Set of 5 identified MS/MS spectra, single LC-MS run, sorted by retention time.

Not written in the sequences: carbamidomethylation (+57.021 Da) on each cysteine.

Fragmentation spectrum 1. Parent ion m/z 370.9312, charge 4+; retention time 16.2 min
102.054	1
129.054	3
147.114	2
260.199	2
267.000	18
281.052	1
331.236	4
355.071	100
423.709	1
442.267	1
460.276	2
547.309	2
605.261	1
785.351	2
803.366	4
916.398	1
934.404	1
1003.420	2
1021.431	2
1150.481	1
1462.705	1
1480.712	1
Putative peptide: VCHAHPTMSEAIK (prob. 0.99)
Mods: only the fixed ones
Source protein: Dihydrolipoyl dehydrogenase, mitochondrial (LOC101489871, A0A1S2YPZ7)
Species: Cicer arietinum
Precursor neutral mass: 1479.696 Da
Ions assigned:
102.054	1	immonium E
129.054	3	unassigned
147.114	2	y1
260.199	2	y2
267.000	18	unassigned
281.052	1	unassigned
331.236	4	y3
355.071	100	unassigned
423.709	1	unassigned
442.267	1	y4-H2O
460.276	2	y4
547.309	2	y5
605.261	1	b5
785.351	2	b7-H2O
803.366	4	b7
916.398	1	b8-H2O
934.404	1	b8
1003.420	2	b9-H2O
1021.431	2	b9
1150.481	1	b10
1462.705	1	unassigned
1480.712	1	prec

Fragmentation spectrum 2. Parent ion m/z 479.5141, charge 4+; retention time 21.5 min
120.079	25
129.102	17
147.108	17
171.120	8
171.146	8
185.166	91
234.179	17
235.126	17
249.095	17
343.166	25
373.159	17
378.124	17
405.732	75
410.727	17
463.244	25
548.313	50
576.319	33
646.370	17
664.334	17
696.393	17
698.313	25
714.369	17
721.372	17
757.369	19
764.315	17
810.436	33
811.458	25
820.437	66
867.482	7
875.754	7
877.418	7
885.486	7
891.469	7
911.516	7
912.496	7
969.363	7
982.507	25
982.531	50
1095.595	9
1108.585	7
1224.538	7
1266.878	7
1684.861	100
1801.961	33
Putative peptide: LVQHENVIATPHLGASTK (prob. 0.90)
Mods: none
Source protein: D-3-phosphoglycerate dehydrogenase (LOC101506228, A0A1S2YNP4)
Species: Cicer arietinum
Precursor neutral mass: 1914.027 Da
Ions assigned:
120.079	25	unassigned
129.102	17	y1-H2O
147.108	17	unassigned
171.120	8	unassigned
171.146	8	unassigned
185.166	91	a2
234.179	17	unassigned
235.126	17	unassigned
249.095	17	unassigned
343.166	25	unassigned
373.159	17	unassigned
378.124	17	unassigned
405.732	75	y8 2+
410.727	17	b7 2+
463.244	25	y5
548.313	50	y11 2+
576.319	33	unassigned
646.370	17	unassigned
664.334	17	unassigned
696.393	17	unassigned
698.313	25	unassigned
714.369	17	unassigned
721.372	17	b6
757.369	19	unassigned
764.315	17	unassigned
810.436	33	y8
811.458	25	unassigned
820.437	66	b7
867.482	7	unassigned
875.754	7	unassigned
877.418	7	unassigned
885.486	7	unassigned
891.469	7	unassigned
911.516	7	unassigned
912.496	7	unassigned
969.363	7	unassigned
982.507	25	unassigned
982.531	50	y10
1095.595	9	y11
1108.585	7	unassigned
1224.538	7	unassigned
1266.878	7	unassigned
1684.861	100	y16-H2O
1801.961	33	y17

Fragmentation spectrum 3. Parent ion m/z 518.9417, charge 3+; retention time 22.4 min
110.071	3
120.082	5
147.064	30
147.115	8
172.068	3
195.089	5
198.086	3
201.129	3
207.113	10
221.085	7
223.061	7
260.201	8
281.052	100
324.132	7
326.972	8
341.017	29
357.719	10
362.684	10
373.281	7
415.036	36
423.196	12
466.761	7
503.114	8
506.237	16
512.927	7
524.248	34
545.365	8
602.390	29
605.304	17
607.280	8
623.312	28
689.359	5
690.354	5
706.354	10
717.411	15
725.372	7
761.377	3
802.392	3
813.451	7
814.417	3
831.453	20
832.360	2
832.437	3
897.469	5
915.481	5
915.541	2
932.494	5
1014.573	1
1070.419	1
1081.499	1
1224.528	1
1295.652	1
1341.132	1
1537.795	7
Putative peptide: GHEVTVTNDGATILK (prob. 0.99)
Mods: none
Source protein: T-complex protein 1 subunit beta (LOC101506710, A0A1S2XQK0)
Species: Cicer arietinum
Precursor neutral mass: 1553.803 Da
Ions assigned:
110.071	3	immonium H
120.082	5	unassigned
147.064	30	unassigned
147.115	8	y1
172.068	3	unassigned
195.089	5	b2
198.086	3	unassigned
201.129	3	unassigned
207.113	10	unassigned
221.085	7	unassigned
223.061	7	unassigned
260.201	8	y2
281.052	100	unassigned
324.132	7	b3
326.972	8	unassigned
341.017	29	unassigned
357.719	10	unassigned
362.684	10	b7 2+
373.281	7	y3
415.036	36	unassigned
423.196	12	b4
466.761	7	y9 2+
503.114	8	unassigned
506.237	16	b5-H2O
512.927	7	unassigned
524.248	34	b5
545.365	8	y5
602.390	29	y6
605.304	17	b6-H2O
607.280	8	unassigned
623.312	28	b6
689.359	5	unassigned
690.354	5	unassigned
706.354	10	b7-H2O
717.411	15	y7
725.372	7	unassigned
761.377	3	unassigned
802.392	3	unassigned
813.451	7	y8-H2O
814.417	3	y8-NH3
831.453	20	y8
832.360	2	unassigned
832.437	3	unassigned
897.469	5	unassigned
915.481	5	y9-NH3
915.541	2	unassigned
932.494	5	y9
1014.573	1	unassigned
1070.419	1	unassigned
1081.499	1	b11
1224.528	1	unassigned
1295.652	1	unassigned
1341.132	1	unassigned
1537.795	7	unassigned

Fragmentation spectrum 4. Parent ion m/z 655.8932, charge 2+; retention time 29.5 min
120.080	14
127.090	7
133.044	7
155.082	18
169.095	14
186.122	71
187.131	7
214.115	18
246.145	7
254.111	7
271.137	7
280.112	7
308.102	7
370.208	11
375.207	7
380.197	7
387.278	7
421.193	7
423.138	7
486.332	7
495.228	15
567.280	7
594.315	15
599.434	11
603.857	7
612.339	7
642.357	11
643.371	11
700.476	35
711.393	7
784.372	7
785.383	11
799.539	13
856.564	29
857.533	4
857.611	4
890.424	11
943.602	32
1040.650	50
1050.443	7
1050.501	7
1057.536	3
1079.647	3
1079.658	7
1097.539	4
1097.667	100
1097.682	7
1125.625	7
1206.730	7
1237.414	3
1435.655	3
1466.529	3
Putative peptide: NVGPSGVTIVIVR (prob. 0.99)
Mods: none
Source protein: Phosphoserine aminotransferase (LOC101514196, A0A1S2YSZ6)
Species: Cicer arietinum
Precursor neutral mass: 1309.772 Da
Ions assigned:
120.080	14	unassigned
127.090	7	unassigned
133.044	7	unassigned
155.082	18	internal GP
169.095	14	unassigned
186.122	71	a2
187.131	7	unassigned
214.115	18	b2
246.145	7	unassigned
254.111	7	b3-NH3
271.137	7	b3
280.112	7	unassigned
308.102	7	unassigned
370.208	11	unassigned
375.207	7	unassigned
380.197	7	unassigned
387.278	7	y3
421.193	7	unassigned
423.138	7	unassigned
486.332	7	y4
495.228	15	b6-NH3
567.280	7	unassigned
594.315	15	unassigned
599.434	11	y5
603.857	7	unassigned
612.339	7	unassigned
642.357	11	unassigned
643.371	11	unassigned
700.476	35	y6
711.393	7	unassigned
784.372	7	unassigned
785.383	11	unassigned
799.539	13	y7
856.564	29	y8
857.533	4	unassigned
857.611	4	unassigned
890.424	11	unassigned
943.602	32	y9
1040.650	50	y10
1050.443	7	unassigned
1050.501	7	unassigned
1057.536	3	unassigned
1079.647	3	unassigned
1079.658	7	y11-H2O
1097.539	4	unassigned
1097.667	100	y11
1097.682	7	unassigned
1125.625	7	unassigned
1206.730	7	unassigned
1237.414	3	unassigned
1435.655	3	unassigned
1466.529	3	unassigned

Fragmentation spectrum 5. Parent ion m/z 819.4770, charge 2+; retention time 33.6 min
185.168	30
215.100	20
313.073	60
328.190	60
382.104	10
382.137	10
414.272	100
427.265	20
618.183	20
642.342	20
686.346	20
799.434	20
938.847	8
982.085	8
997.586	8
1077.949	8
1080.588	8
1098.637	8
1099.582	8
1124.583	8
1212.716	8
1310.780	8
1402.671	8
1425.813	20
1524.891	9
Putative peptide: IVDVLTEQNIVPGIK (prob. 0.90)
Mods: none
Precursor neutral mass: 1636.939 Da
Ions assigned:
185.168	30	a2
215.100	20	unassigned
313.073	60	unassigned
328.190	60	b3
382.104	10	unassigned
382.137	10	unassigned
414.272	100	y4
427.265	20	b4
618.183	20	unassigned
642.342	20	unassigned
686.346	20	unassigned
799.434	20	unassigned
938.847	8	unassigned
982.085	8	unassigned
997.586	8	y9
1077.949	8	unassigned
1080.588	8	y10-H2O
1098.637	8	y10
1099.582	8	unassigned
1124.583	8	unassigned
1212.716	8	unassigned
1310.780	8	y12
1402.671	8	unassigned
1425.813	20	y13
1524.891	9	y14

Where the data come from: Organism of origin: Cicer arietinum. Phosphoproteome study of chickpea seeds across three sequential developmental phases (nutrient synthesis, accumulation and utilization), spanning the photoheterotrophic developing seed to mature and germinating seeds. TiO2-enriched phosphopeptides from each phase were analysed in triplicate. Enzyme: trypsin. Run on TripleTOF 6600.